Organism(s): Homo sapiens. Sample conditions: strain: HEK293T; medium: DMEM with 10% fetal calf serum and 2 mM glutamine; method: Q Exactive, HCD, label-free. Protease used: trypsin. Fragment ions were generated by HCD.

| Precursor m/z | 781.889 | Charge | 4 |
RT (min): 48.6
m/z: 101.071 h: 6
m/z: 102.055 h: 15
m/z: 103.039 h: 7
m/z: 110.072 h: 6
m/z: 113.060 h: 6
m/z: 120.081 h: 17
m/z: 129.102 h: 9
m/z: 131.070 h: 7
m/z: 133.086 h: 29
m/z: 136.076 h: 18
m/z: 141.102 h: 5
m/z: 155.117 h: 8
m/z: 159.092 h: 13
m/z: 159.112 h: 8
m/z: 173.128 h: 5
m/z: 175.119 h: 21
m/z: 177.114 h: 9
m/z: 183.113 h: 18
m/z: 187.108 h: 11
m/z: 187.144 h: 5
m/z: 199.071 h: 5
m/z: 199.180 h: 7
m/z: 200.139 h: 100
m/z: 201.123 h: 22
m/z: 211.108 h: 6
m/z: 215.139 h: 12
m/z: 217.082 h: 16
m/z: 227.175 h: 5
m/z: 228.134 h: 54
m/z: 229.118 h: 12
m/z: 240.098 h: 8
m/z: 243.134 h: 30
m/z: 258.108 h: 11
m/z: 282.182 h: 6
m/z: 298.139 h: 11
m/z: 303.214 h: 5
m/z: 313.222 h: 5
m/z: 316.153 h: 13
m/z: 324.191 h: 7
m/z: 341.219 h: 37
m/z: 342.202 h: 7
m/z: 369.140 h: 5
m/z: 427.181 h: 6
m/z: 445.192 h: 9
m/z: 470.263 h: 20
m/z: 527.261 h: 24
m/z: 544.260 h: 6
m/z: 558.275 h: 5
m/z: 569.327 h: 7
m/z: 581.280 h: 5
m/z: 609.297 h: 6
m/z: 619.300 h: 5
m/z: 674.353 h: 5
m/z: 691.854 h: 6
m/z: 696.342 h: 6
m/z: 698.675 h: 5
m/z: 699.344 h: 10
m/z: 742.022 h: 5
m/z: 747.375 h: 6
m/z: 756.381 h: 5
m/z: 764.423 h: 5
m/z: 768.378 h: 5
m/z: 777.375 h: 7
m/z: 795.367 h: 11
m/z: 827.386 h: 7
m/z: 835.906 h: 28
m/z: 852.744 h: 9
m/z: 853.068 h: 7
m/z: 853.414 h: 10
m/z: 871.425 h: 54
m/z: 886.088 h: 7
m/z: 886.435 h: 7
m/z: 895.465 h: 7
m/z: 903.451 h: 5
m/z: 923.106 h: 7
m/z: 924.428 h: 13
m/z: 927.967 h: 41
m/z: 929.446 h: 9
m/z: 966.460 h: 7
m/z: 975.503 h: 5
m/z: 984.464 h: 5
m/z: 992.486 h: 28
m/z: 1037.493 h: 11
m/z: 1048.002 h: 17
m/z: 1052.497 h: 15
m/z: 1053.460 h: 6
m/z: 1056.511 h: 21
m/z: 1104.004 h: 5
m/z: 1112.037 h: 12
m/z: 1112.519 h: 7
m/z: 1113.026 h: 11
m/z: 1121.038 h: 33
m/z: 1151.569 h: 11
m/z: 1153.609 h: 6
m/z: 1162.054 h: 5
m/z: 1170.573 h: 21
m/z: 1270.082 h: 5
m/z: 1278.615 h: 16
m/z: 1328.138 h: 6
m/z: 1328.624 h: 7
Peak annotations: imm(Q) (101.071) | imm(E) (102.055) | imm(H) (110.072) | int VS-CO (159.112) | y1 (175.119) | int VS (187.108) | int SE-H2O (199.071) | int LL-CO (199.180) | a2 (200.139) | int EV-CO (201.123) | b2-NH3 (211.108) | int LE-CO (215.139) | int SE (217.082) | int LL (227.175) | b2 (228.134) | int EV (229.118) | int EQ-H2O (240.098) | int LE (243.134) | int EQ (258.108) | int EVS-H2O (298.139) | y2 (303.214) | a3 (313.222) | int EVS (316.153) | b3-NH3 (324.191) | b3 (341.219) | int LEV (342.202) | int EVSE (445.192) | b4 (470.263) | b5 (569.327) | y15^3 (581.280) | y12^2 (691.854) | y13-NH3^2 (747.375) | b7-NH3 (768.378) | y14-NH3^2 (827.386) | y14^2 (835.906) | y22^3 (852.744) | y15^2 (871.425) | y16^2 (927.967) | y17^2 (992.486) | y18-NH3^2 (1048.002) | y18^2 (1056.511) | y19-H2O^2 (1112.037) | y19-NH3^2 (1112.519) | y19-NH3^2 M+1 (1113.026) | y19^2 (1121.038) | y20-NH3^2 (1162.054) | y20^2 (1170.573) | y22^2 (1278.615) | y23^2 (1328.138)
Best match: NLLEVSEVEQELAC[Carbamidomethyl]QNDHSSALQNIKR
Confidence: confident
Modified residues: carbamidomethylation on C14 | Monoisotopic mass: 3123.5255 Da | Bond coverage: 14 of 26